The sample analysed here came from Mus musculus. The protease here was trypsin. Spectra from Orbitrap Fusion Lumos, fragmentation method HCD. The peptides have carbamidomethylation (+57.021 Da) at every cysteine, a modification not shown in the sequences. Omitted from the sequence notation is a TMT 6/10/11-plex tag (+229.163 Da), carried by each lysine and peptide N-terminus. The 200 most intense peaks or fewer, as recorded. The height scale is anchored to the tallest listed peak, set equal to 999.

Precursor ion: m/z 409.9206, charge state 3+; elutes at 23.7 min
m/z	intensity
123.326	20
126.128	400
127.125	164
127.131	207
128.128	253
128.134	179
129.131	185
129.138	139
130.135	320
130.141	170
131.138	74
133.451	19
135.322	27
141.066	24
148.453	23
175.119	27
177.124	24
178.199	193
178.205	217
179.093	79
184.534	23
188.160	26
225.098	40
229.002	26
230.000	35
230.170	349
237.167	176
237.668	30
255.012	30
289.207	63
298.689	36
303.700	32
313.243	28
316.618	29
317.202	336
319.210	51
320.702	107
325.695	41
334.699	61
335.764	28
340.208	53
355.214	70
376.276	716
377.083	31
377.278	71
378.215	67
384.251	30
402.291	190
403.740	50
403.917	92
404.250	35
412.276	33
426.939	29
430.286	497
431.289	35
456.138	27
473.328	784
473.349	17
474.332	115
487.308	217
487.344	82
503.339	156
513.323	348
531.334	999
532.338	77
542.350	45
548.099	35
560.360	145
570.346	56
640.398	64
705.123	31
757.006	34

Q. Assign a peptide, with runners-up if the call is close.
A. SITHSPK (confident, 99%)

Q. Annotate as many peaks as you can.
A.
- reporter ion, 126.128
- reporter ion, 127.125
- reporter ion, 127.131
- reporter ion, 128.128
- reporter ion, 128.134
- reporter ion, 129.131
- reporter ion, 129.138
- reporter ion, 130.135
- reporter ion, 130.141
- reporter ion, 131.138
- internal HS, 225.098
- intact tag, 230.170
- y2^2+, 237.167
- y2^2+ isotope, 237.668
- a1, 289.207
- b1, 317.202
- b4-H2O^2+, 325.695
- b4^2+, 334.699
- y4-H2O^2+, 340.208
- y1, 376.276
- y1 isotope, 377.278
- b5^2+, 378.215
- a2, 402.291
- parent-H2O^3+, 403.917
- parent-H2O^3+ isotope, 404.250
- b2-H2O, 412.276
- b2, 430.286
- b2 isotope, 431.289
- y2, 473.328
- y2 isotope, 474.332
- a3, 503.339
- b3-H2O, 513.323
- b3, 531.334
- b3 isotope, 532.338
- y3-H2O, 542.350
- y3, 560.360